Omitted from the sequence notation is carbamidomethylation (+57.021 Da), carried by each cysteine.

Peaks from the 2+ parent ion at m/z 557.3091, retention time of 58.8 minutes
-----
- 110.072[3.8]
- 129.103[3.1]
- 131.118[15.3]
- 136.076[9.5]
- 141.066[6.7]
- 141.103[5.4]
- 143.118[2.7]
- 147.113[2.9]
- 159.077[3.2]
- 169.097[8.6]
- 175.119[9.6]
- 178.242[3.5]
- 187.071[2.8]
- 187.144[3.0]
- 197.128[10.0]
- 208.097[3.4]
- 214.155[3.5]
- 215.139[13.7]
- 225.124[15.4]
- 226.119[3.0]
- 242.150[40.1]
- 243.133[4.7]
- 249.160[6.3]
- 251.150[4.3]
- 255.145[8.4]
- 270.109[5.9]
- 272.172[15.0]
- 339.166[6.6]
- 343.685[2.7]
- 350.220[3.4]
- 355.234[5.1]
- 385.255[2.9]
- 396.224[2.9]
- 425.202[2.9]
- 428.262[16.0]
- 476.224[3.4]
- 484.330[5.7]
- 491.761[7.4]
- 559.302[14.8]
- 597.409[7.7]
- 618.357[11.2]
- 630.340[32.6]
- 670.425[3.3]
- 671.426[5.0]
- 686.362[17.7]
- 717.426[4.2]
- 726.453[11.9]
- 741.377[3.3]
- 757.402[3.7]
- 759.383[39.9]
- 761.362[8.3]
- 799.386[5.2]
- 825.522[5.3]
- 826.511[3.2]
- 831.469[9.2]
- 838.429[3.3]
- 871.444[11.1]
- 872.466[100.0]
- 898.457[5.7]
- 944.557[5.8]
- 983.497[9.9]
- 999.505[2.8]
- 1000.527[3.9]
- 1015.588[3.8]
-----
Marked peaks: 175.119 (y1 +R); 272.172 (y2 +P); 428.262 (y4 +GV); 559.302 (y5 +M); 630.340 (y6 +A); 759.383 (y7 +E); 872.466 (y8 +L); 1000.527 (y9 +Q); 242.150 (b2 +LQ); 355.234 (b3 +L); 255.145 (y2-NH3); 741.377 (y7-H2O); 983.497 (y9-NH3); 491.761 (y9-H2O^2); 225.124 (b2-NH3); 214.155 (a2); 197.128 (internal-VP); 215.139 (internal-LE-CO); 243.133 (internal-LE)
Peptide call: LQLEAMGVPR (99%)
Bond coverage: 8 of 9 | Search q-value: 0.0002 | Cleavage: one end was not made by the enzyme | Order not fixed by the main ion series: G7-V8

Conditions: Sample origin: Moorella thermoacetica ATCC 39073. Conditions of this sample: strain: ATCC 39073. The sample was digested using trypsin. Recorded with HCD fragmentation (instrument: Orbitrap Fusion Lumos).